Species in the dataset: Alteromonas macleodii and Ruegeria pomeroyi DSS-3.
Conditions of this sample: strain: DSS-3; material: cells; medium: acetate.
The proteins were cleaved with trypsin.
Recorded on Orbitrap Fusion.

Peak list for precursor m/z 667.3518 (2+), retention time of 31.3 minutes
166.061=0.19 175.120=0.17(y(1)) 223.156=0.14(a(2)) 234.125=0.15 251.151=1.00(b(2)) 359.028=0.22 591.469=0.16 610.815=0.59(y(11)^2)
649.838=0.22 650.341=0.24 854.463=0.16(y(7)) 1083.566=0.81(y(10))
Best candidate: LHGATHQVVTDR
Conf.: 90%
Error: -0.6 ppm | Matched intensity: 71% | Cleavages seen: 4 of 11 | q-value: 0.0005 | Source protein: UDP-N-acetylglucosamine 1-carboxyvinyltransferase (murA, Q5LL90) | Residues: 224-235 | Residues whose order the peaks leave open: G3-T5, H6-D11